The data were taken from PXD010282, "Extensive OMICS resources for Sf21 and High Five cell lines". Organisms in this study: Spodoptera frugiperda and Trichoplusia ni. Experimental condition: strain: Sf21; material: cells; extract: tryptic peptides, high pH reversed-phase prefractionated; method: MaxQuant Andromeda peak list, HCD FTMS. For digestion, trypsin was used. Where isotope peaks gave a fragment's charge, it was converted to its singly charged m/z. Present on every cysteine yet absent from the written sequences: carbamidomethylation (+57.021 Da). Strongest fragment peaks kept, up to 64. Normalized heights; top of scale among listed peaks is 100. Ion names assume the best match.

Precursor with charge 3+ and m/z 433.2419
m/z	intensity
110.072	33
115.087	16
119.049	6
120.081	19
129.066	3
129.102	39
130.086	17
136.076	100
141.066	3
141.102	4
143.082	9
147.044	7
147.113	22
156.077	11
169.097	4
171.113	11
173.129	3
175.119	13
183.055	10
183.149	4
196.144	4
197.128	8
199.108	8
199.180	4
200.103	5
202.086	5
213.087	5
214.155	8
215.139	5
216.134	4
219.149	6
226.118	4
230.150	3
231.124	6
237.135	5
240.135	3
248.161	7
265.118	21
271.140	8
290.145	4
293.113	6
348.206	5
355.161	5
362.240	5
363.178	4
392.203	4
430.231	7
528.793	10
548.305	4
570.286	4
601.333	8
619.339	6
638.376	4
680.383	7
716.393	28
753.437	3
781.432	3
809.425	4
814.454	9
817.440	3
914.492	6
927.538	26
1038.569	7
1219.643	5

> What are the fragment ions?
147.113 [y1 +K]; 362.240 [y3 +SK]; 548.305 [y5 +AD]; 619.339 [y6 +A]; 716.393 [y7 +P]; 817.440 [y8 +T]; 914.492 [y9 +P]; 143.082 [b2 +AA]; 271.140 [b3 +Q]; 129.102 [y1-18]; 130.086 [y1-17]; 601.333 [y6-18]; 115.087 [a2]; 240.135 [int PAA]; 355.161 [int PAAD]; 570.286 [int PAADSK]

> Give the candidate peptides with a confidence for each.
{"AAQLPTPAADSKK": "near certain, 99%"}

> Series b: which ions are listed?
b2 and b3.